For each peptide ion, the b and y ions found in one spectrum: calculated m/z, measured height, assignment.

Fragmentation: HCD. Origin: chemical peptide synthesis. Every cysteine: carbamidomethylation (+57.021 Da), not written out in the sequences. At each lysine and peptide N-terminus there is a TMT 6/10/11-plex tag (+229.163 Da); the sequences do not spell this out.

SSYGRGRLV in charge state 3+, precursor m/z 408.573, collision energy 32
118.086 11 y1
231.170 6 y2
300.701 1 y5²⁺
317.202 13 b1
329.211 4 y6²⁺
387.271 2 y3
390.714 13 b5²⁺
404.234 100 b2
410.743 3 y7²⁺
419.224 5 b6²⁺
444.293 35 y4
454.259 9 y8²⁺
497.275 4 b7²⁺
553.817 1 b8²⁺
567.298 11 b3
624.319 7 b4

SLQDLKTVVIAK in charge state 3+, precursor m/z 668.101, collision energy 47
317.202 54 b1
376.276 47 y1
430.286 29 b2
447.313 58 y2
558.345 25 b3
560.397 32 y3
572.361 23 b6²⁺
622.884 29 b7²⁺
659.465 26 y4
665.465 9 y8²⁺
672.419 24 b8²⁺
673.372 100 b4
721.953 10 b9²⁺
722.979 4 y9²⁺
758.534 8 y5
786.456 19 b5
859.581 9 y6

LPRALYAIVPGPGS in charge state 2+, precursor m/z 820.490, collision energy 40
260.124 23 y3
317.146 7 y4
343.254 55 b1
414.198 21 y5
507.819 67 b7²⁺
513.267 80 y6
564.361 25 b8²⁺
596.408 11 b3
780.529 4 b5
943.593 32 b6
1014.630 100 b7
1127.714 32 b8
1297.726 10 y13

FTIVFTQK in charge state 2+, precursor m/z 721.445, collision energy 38
376.276 100 y1
377.239 40 b1
478.286 55 b2
504.334 34 y2
591.370 53 b3
605.382 32 y3
690.439 41 b4
752.450 32 y4
837.507 14 b5
851.519 27 y5
964.603 8 y6
1065.651 6 y7

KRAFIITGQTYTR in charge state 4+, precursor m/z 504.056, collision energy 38
175.119 48 y1
220.119 3 y3²⁺
248.515 6 b2³⁺
270.642 2 y4²⁺
272.194 7 b3³⁺
276.167 30 y2
294.218 3 b1²⁺
321.216 37 b4³⁺
358.911 36 b5³⁺
372.268 6 b2²⁺
396.606 25 b6³⁺
407.787 7 b3²⁺
430.288 14 b7³⁺
439.230 53 y3
449.296 14 b8³⁺
481.321 62 b4²⁺
491.982 6 b9³⁺
537.863 100 b5²⁺
540.278 85 y4
594.405 35 b6²⁺
613.701 3 b12³⁺
644.929 14 b7²⁺
668.336 15 y5
673.440 25 b8²⁺
725.358 37 y6
737.469 11 b9²⁺
826.405 25 y7
939.489 3 y8
1074.719 2 b5

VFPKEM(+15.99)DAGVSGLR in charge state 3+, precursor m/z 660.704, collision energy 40
175.119 53 y1
288.203 3 y2
329.239 76 b1
345.224 10 y3
432.257 9 y4
465.812 14 b4²⁺
476.307 50 b2
530.334 18 b5²⁺
531.325 4 y5
588.346 11 y6
659.383 100 y7
661.365 11 b7²⁺
696.883 2 b8²⁺
725.394 8 b9²⁺
752.903 2 y12²⁺
774.410 20 y8

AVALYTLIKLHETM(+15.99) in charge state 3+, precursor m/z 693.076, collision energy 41
166.053 24 y1
267.105 29 y4²⁺
301.207 25 b1
396.144 3 y3
400.276 34 b2
471.313 58 b3
533.202 8 y4
584.397 100 b4
716.471 85 b9²⁺
747.460 50 b5
773.013 31 b10²⁺
848.508 37 b6
961.592 15 b7
1074.676 9 b8

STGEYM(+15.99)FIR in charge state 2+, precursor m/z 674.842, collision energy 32
175.119 100 y1
288.203 13 y2
317.202 30 b1
418.250 30 b2
435.271 13 y3
475.271 9 b3
604.314 74 b4
745.370 13 y5
767.377 57 b5
914.413 39 b6
931.434 9 y7
1032.482 9 y8
1061.481 26 b7
1174.565 13 b8

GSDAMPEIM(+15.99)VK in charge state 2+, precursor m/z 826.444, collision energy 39
287.192 8 b1
374.224 8 b2
376.276 45 y1
475.344 21 y2
489.251 100 b3
560.288 60 b4
622.380 3 y3
691.328 61 b5
735.464 1 y4
788.381 3 b6
917.424 21 b7
961.559 4 y6
1030.508 10 b8
1177.543 1 b9

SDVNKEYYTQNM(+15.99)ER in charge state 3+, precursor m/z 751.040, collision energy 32
175.119 33 y1
432.229 33 b2
501.803 8 b5²⁺
566.324 42 b6²⁺
647.856 33 b7²⁺
729.387 100 b8²⁺
779.911 17 b9²⁺
843.941 17 b10²⁺
900.962 25 b11²⁺
910.446 17 y12²⁺
1039.001 17 b13²⁺

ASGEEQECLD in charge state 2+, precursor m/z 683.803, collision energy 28
134.045 2 y1
247.129 44 y2
301.207 9 b1
388.239 8 b2
407.159 23 y3
445.261 7 b3
536.202 2 y4
574.303 57 b4
664.261 2 y5
703.346 70 b5
831.405 73 b6
960.447 100 b7
1120.478 60 b8